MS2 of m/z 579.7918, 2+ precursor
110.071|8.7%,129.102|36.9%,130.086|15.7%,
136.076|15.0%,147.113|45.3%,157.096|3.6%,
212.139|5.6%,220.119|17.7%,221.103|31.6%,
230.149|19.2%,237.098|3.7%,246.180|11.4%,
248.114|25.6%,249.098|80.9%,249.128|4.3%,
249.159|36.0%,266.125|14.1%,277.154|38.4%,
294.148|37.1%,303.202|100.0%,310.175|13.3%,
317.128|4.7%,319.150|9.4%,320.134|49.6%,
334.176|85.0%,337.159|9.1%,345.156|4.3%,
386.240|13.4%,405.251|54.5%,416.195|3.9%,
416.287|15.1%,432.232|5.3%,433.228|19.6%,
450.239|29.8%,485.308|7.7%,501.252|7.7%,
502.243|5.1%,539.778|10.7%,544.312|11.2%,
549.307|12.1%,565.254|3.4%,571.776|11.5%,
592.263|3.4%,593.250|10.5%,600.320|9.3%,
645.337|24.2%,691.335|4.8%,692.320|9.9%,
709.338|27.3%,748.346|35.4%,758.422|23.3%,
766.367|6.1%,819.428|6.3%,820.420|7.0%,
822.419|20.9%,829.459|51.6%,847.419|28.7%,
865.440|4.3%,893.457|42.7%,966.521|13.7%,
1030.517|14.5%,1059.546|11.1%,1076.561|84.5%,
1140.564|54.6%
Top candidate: QHALC(+57.02)VGVM(+15.99)K
Conf.: 0.99
Also possible: none
Molecular formula: C48H83N15O14S2
Calculated monoisotopic mass: 1157.5685 Da
Matched intensity: 53%
Backbone bonds with an ion: 9 of 9
Observed mass: 1157.569 Da
Order not fixed by the main ion series: none
Assigned peaks: {"Imm-H": 110.071, "y1-H2O": 129.102, "y1-NH3": 130.086, "y1": 147.113, "y2-CH4SO": 230.149, "b2-H2O": 248.114, "b2-NH3": 249.098, "b2": 266.125, "y2": 294.148, "int C(+57.02)VG": 317.128, "b3-H2O": 319.150, "b3-NH3": 320.134, "b3": 337.159, "int ALC(+57.02)": 345.156, "y4-CH4SO": 386.240, "int C(+57.02)VGV": 416.195, "b4-H2O": 432.232, "b4": 450.239, "y5-CH4SO": 485.308, "y5": 549.307, "b5-H2O": 592.263, "b5-NH3": 593.250, "y6-CH4SO": 645.337, "b6-H2O": 691.335, "b6-NH3": 692.320, "b6": 709.338, "b7-H2O": 748.346, "y7-CH4SO": 758.422, "b7": 766.367, "y7": 822.419, "y8-CH4SO": 829.459, "b8-H2O": 847.419, "b8": 865.440, "y8": 893.457, "y9-CH4SO": 966.521, "y9": 1030.517}

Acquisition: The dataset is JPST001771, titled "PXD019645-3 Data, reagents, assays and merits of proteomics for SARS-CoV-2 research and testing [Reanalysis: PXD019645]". Recorded for this sample: material: cells. Protease used: trypsin. Instrument | Orbitrap Fusion Lumos.